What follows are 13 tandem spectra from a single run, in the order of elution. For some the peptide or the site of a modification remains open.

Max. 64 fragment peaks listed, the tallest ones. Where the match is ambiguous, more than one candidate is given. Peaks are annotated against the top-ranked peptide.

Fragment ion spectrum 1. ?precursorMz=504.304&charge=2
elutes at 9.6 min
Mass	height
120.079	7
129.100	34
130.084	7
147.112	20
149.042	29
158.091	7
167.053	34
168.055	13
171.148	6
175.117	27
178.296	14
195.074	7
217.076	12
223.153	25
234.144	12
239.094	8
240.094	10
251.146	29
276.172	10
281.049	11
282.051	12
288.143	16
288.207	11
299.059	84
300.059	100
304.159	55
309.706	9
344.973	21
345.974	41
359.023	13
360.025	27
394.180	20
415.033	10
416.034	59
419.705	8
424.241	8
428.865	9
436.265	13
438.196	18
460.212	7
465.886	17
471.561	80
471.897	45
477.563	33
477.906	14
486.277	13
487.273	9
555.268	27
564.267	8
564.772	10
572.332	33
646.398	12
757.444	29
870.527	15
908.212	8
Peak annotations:
- 147.112: y1+
- 234.144: y2+
- 572.332: y5+
- 757.444: y6+
- 870.527: y7+
- 251.146: b2+
- 436.265: b3+
- 646.398: b5+
- 129.100: y1-H2O+
- 130.084: y1-NH3+
- 223.153: a2+
Matches: {"HLK[Carbamidomethyl]PLQSK": 0.90}

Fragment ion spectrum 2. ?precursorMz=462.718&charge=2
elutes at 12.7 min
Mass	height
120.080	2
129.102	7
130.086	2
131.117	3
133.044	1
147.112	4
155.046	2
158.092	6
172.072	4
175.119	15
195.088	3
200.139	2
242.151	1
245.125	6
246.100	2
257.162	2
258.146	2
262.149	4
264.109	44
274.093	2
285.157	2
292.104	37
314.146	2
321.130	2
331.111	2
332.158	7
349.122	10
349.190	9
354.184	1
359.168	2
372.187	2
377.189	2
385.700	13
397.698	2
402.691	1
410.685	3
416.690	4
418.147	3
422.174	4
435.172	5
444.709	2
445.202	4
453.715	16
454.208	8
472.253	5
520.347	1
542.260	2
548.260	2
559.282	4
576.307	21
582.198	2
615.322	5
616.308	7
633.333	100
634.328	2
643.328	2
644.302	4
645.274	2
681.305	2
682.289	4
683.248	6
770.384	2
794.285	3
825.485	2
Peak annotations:
- 175.119: y1+
- 262.149: y2+
- 349.190: y3+
- 576.307: y5+
- 633.333: y6+
- 770.384: y7+
- 385.700: y7++
- 155.046: b2+
- 292.104: b3+
- 349.122: b4+
- 158.092: y1-NH3+
- 245.125: y2-NH3+
- 332.158: y3-NH3+
- 559.282: y5-NH3+
- 615.322: y6-H2O+
- 616.308: y6-NH3+
- 377.189: y7-NH3++
- 274.093: b3-H2O+
- 331.111: b4-H2O+
- 645.274: b7-H2O+
- 264.109: a3+
- 321.130: a4+
- 453.715: parent-H2O++
- 454.208: parent-NH3++
- 172.072: int. GN
- 195.088: int. HG
- 285.157: int. GNI
- 372.187: int. GNIS
Matches: {"GN[Ammonia-loss]HGNISSR": 0.75, "something else": 0.25}

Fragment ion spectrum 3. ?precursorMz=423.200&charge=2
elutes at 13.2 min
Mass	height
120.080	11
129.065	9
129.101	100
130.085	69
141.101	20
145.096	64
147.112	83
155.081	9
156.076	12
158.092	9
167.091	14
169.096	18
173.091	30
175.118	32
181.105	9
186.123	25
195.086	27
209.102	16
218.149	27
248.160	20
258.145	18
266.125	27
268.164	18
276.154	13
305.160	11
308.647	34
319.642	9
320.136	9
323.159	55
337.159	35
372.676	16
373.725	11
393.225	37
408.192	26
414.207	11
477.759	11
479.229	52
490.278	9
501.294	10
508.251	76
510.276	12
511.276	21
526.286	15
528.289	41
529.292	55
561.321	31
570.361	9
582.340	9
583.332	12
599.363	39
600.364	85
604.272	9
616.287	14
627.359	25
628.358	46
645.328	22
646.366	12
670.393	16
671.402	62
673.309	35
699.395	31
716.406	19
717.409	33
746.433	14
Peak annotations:
- 147.112: y1+
- 248.160: y2+
- 408.192: y3+
- 479.229: y4+
- 616.287: y5+
- 308.647: y5++
- 673.309: y6+
- 337.159: y6++
- 372.676: y7++
- 173.091: b2+
- 129.101: y1-H2O+
- 130.085: y1-NH3+
- 155.081: b2-H2O+
- 145.096: a2+
- 266.125: int. AGH
Matches: {"TAGHAC[Carbamidomethyl]TK": 0.99}

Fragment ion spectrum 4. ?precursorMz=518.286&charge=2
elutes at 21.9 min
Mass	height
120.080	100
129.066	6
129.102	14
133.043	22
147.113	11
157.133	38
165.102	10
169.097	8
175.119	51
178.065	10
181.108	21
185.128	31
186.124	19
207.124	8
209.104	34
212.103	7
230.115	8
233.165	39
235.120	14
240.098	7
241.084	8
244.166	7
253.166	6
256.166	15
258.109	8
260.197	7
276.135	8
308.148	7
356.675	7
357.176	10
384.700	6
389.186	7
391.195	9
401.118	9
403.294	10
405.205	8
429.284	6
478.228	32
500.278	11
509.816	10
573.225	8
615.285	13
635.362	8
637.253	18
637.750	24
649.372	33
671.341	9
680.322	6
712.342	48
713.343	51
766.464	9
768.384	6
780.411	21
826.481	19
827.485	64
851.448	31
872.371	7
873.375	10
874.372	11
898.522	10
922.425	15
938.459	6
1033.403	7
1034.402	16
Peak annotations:
- 147.113: y1+
- 244.166: y2+
- 429.284: y3+
- 649.372: y5+
- 780.411: y6+
- 851.448: y7+
- 185.128: b2+
- 256.166: b3+
- 129.102: y1-H2O+
- 157.133: a2+
Matches: {"ALAMGYK[Carbamidomethyl]PK": 0.90}

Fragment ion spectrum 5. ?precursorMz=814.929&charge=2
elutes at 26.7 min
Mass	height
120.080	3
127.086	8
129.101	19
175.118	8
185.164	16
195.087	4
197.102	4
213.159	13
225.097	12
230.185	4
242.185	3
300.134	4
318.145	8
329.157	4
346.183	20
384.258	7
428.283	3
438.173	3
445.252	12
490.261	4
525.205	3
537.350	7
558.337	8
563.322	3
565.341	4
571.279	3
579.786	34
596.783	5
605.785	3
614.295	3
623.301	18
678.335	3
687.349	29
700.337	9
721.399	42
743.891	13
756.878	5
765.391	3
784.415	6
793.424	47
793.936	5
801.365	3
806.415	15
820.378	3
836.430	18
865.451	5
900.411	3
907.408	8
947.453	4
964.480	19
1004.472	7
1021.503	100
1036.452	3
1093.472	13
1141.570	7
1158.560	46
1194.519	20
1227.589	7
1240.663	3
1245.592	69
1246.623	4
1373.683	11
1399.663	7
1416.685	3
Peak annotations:
- 175.118: y1+
- 346.183: y3+
- 445.252: y4+
- 558.337: y5+
- 721.399: y6+
- 836.430: y7+
- 964.480: y8+
- 1021.503: y9+
- 1158.560: y10+
- 579.786: y10++
- 1245.592: y11+
- 623.301: y11++
- 1416.685: y12+
- 765.391: y13++
- 213.159: b2+
- 384.258: b3+
- 793.424: b7+
- 329.157: y3-NH3+
- 947.453: y8-NH3+
- 1004.472: y9-NH3+
- 571.279: y10-NH3++
- 1227.589: y11-H2O+
- 614.295: y11-H2O++
- 1399.663: y12-NH3+
- 700.337: y12-NH3++
- 756.878: y13-NH3++
- 185.164: a2+
- 806.415: parent-NH3++
- 195.087: int. HG
- 197.102: int. SH-CO
- 225.097: int. SH
- 438.173: int. HGQD
Matches: {"VLK[Carbamyl]SHGQDYLVGNR": 0.85, "something else": 0.15}

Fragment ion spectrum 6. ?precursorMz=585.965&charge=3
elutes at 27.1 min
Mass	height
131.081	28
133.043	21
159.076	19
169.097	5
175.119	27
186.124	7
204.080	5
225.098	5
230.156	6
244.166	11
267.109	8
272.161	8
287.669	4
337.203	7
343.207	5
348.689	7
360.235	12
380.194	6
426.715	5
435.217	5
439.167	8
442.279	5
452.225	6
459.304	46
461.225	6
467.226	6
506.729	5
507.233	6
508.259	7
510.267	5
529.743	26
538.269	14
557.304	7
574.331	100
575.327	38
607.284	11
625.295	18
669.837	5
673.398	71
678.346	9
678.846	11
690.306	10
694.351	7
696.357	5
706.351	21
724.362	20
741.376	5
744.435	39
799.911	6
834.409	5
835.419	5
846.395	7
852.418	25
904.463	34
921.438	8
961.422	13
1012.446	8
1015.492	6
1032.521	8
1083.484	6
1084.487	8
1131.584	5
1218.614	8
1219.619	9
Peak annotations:
- 175.119: y1+
- 360.235: y2+
- 459.304: y3+
- 230.156: y3++
- 574.331: y4+
- 287.669: y4++
- 673.398: y5+
- 337.203: y5++
- 744.435: y6+
- 904.463: y7+
- 1032.521: y8+
- 1131.584: y9+
- 1218.614: y10+
- 678.346: y11++
- 159.076: b2+
- 272.161: b3+
- 625.295: b6+
- 724.362: b7+
- 852.418: b8+
- 426.715: b8++
- 1012.446: b9+
- 506.729: b9++
- 1083.484: b10+
- 343.207: y2-NH3+
- 442.279: y3-NH3+
- 557.304: y4-NH3+
- 1015.492: y8-NH3+
- 669.837: y11-NH3++
- 607.284: b6-H2O+
- 706.351: b7-H2O+
- 834.409: b8-H2O+
- 131.081: a2+
- 244.166: a3+
- 225.098: int. HS
- 267.109: int. EH
- 380.194: int. LEH
- 452.225: int. HSVQ
- 467.226: int. LEHS
- 133.043: immonium C(cam)
- 507.233: b9++ isotope
- 678.846: y11++ isotope
- 835.419: b8-H2O+ isotope
- 1084.487: b10+ isotope
- 1219.619: y10+ isotope
Matches: {"SALEHSVQC[Carbamidomethyl]AVDVK[Carbamidomethyl]R": 0.90}

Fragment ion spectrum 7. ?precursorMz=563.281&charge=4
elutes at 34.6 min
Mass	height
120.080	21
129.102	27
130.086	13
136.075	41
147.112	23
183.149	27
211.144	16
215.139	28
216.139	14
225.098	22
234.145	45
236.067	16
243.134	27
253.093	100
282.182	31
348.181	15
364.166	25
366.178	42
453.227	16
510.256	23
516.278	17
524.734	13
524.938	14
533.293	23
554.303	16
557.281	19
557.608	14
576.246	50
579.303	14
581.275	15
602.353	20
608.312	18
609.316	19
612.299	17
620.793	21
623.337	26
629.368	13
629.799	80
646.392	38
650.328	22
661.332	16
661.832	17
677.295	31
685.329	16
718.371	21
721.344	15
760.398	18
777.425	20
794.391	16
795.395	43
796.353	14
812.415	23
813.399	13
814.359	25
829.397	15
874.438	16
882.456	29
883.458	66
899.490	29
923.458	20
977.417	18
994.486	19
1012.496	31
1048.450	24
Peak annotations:
- 147.112: y1+
- 364.166: y3+
- 576.246: y5+
- 677.295: y6+
- 814.359: y7+
- 977.417: y8+
- 1048.450: y9+
- 524.734: y9++
- 581.275: y10++
- 629.799: y11++
- 646.392: b5+
- 777.425: b6+
- 129.102: y1-H2O+
- 130.086: y1-NH3+
- 796.353: y7-H2O+
- 620.793: y11-H2O++
- 282.182: b2-NH3+
- 516.278: b4-NH3+
- 629.368: b5-NH3+
- 760.398: b6-NH3+
- 136.075: immonium Y
Matches: {"LK[Carbamidomethyl]AYLMSQPLAYHTPDC[Carbamidomethyl]GK": 0.65, "[Carbamidomethyl]-LKAYLMSQPLAYHTPDC[Carbamidomethyl]GK": 0.10, "something else": 0.25}

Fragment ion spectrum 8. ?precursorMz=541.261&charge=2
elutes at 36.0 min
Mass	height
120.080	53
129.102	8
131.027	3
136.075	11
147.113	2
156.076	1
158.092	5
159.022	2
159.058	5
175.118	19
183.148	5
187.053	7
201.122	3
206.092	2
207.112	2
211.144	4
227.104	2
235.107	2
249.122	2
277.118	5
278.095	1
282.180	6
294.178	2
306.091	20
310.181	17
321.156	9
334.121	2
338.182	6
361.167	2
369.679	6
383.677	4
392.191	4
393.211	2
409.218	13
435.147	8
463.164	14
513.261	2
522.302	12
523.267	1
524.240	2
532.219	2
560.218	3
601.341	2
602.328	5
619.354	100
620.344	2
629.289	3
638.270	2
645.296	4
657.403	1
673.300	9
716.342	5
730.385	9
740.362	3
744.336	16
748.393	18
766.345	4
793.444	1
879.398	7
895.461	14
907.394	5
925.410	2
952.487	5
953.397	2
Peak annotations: none
Matches: none found

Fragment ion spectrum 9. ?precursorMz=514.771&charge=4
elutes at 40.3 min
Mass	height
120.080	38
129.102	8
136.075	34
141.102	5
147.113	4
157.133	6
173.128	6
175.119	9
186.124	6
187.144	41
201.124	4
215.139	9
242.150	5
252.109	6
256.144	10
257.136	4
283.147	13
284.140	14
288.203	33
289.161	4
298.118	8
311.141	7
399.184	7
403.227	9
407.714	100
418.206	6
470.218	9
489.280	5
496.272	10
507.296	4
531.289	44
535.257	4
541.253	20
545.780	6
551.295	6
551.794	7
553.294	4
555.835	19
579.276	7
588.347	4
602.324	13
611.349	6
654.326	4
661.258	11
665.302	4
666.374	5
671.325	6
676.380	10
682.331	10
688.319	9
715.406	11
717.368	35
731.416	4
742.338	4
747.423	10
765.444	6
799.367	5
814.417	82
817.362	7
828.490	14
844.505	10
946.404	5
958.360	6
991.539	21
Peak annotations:
- 175.119: y1+
- 288.203: y2+
- 403.227: y3+
- 531.289: y4+
- 602.324: y5+
- 715.406: y6+
- 828.490: y7+
- 555.835: y9++
- 553.294: y14+++
- 252.109: b3+
- 399.184: b4+
- 470.218: b5+
- 541.253: b6+
- 688.319: b7+
- 817.362: b8+
- 946.404: b9+
- 671.325: b12++
- 611.349: y10-H2O++
- 120.080: immonium F
Matches: {"GGHFAAFEEPK[Carbamidomethyl]LLAQDIR": 0.75, "something else": 0.25}

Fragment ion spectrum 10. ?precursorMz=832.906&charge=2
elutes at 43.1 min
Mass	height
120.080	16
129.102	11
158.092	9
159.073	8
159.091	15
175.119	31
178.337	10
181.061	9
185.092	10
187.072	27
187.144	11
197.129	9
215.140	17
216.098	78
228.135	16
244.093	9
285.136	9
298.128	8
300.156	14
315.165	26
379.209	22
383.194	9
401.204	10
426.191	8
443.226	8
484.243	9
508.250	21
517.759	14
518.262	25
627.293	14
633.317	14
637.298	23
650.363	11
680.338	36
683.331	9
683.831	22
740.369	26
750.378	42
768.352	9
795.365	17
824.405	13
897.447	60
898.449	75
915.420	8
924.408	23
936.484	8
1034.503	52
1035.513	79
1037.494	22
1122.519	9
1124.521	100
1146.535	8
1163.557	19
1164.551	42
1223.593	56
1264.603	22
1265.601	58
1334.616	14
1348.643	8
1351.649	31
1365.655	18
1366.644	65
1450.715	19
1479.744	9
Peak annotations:
- 175.119: y1+
- 379.209: y3+
- 508.250: y4+
- 637.298: y5+
- 750.378: y6+
- 897.447: y7+
- 1034.503: y8+
- 517.759: y8++
- 1163.557: y9+
- 1264.603: y10+
- 1365.655: y11+
- 683.331: y11++
- 187.072: b2+
- 300.156: b3+
- 401.204: b4+
- 768.352: b7+
- 915.420: b8+
- 158.092: y1-NH3+
- 1146.535: y9-NH3+
- 1348.643: y11-NH3+
- 383.194: b4-H2O+
- 484.243: b5-H2O+
- 120.080: immonium F
Matches: {"GEITTEHFLEEFGR": 0.90}

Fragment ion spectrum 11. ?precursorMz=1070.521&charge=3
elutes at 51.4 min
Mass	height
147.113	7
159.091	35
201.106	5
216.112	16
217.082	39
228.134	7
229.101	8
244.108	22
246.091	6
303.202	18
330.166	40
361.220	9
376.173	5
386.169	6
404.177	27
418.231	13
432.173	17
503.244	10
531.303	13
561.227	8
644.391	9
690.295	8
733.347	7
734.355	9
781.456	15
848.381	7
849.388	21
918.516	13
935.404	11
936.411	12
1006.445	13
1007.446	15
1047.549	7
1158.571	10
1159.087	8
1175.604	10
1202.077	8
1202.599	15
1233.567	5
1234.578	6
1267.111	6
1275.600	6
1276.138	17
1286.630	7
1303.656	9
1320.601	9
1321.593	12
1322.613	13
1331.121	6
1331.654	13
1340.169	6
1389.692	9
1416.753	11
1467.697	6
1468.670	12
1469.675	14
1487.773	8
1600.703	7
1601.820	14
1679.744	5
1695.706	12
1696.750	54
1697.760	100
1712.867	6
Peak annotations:
- 147.113: y1+
- 303.202: y3+
- 418.231: y4+
- 644.391: y6+
- 781.456: y7+
- 918.516: y8+
- 1047.549: y9+
- 1175.604: y10+
- 1303.656: y11+
- 1416.753: y12+
- 1487.773: y13+
- 1601.820: y14+
- 1159.087: y20++
- 1202.599: y21++
- 1276.138: y22++
- 1340.169: y23++
- 1389.692: y24++
- 246.091: b3+
- 432.173: b4+
- 201.106: y4-NH3++
- 1158.571: y10-NH3+
- 1286.630: y11-NH3+
- 1712.867: y15-NH3+
- 1267.111: y22-H2O++
- 1331.654: y23-NH3++
- 1331.121: b23-H2O++
- 404.177: a4+
- 386.169: int. QQE
- 159.091: immonium W
Matches: {"GMGWVQFSSQ[Deamidated]EELQNALQQEHHIIDGVK": 0.50, "GMGWVQFSSQEELQ[Deamidated]NALQQEHHIIDGVK": 0.25, "GMGWVQFSSQEELQN[Deamidated]ALQQEHHIIDGVK": 0.20}

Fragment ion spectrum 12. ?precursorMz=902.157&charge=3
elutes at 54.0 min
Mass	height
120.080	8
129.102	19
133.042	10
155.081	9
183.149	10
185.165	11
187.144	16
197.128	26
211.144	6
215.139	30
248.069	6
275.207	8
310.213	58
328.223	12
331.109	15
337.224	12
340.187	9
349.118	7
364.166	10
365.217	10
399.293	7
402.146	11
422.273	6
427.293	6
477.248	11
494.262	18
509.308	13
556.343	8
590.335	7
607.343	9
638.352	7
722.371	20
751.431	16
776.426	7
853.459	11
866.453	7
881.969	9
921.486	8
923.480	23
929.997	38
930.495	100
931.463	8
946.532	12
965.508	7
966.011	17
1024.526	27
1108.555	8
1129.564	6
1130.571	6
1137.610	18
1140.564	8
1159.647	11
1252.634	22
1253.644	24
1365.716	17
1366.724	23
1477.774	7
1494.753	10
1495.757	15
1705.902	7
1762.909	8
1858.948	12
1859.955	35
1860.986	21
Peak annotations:
- 364.166: y3+
- 477.248: y4+
- 590.335: y5+
- 776.426: y7+
- 946.532: y9+
- 1159.647: y12+
- 556.343: b5+
- 1129.564: b11+
- 129.102: y1-H2O+
- 120.080: immonium F
- 133.042: immonium C(cam)
- 1130.571: b11+ isotope
Matches: {"VAK[Carbamidomethyl]VTPGSTC[Carbamidomethyl]AVFGLGGVGLSVIIGC[Carbamidomethyl]K": 0.35, "something else": 0.65}

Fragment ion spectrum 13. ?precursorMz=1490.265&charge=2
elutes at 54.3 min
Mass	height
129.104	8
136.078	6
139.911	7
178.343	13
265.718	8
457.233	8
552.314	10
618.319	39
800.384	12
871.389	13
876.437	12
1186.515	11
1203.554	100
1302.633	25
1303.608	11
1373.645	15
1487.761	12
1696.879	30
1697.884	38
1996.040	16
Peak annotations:
- 618.319: y6+
- 1203.554: y11+
- 1302.633: y12+
- 1373.645: y13+
- 1696.879: y16+
- 800.384: b7+
- 129.104: y1-H2O+
- 1186.515: y11-NH3+
- 1697.884: y16+ isotope
Matches: {"NC[Carbamidomethyl]VGQLQALGLQPLLAVPTEEEPDSTAK via the M+1 peak": 0.60, "something else": 0.40}

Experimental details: Sampled organism(s): Mus musculus. FASP digestion with trypsin, immunoaffinity enrichment of carbamyl-lysine peptides with a pan-anti-carbamyl lysine antibody, desalting; nanoLC C18 reversed-phase on an Orbitrap Fusion Lumos, data-dependent acquisition with HCD fragmentation. The sample: material: liver; extract: carbamyl-lysine peptide immunoenrichment. Digestion enzyme: trypsin. For these measurements the instrument was Orbitrap Fusion Lumos and fragmentation was done by HCD.